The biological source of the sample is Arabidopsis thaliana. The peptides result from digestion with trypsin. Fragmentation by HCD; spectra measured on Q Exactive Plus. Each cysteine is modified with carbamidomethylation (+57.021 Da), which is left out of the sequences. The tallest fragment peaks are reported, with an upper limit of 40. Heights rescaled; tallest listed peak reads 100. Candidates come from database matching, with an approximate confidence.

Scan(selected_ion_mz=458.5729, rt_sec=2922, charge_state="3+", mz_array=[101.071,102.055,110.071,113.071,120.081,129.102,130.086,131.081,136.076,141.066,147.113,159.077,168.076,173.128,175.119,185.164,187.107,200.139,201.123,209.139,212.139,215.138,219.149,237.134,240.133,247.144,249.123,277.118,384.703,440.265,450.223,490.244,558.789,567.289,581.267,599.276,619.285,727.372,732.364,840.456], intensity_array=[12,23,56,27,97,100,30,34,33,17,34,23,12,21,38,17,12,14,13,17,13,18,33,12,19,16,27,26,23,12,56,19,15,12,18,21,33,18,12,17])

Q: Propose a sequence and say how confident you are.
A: {"GTVFELKEEGHK": "99%"}

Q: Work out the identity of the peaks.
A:
129.102	y(1)-H2O
120.081	imm. F
110.071	imm. H
131.081	a(2)
147.113	y(1)
130.086	y(1)-NH3
159.077	b(2)
102.055	imm. E
599.276	y(5)
240.133	b(3)-H2O
581.267	y(5)-H2O
727.372	y(6)
141.066	b(2)-H2O
840.456	y(7)
558.789	y(9)++

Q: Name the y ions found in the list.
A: y1, y5, y6, y7 and y9.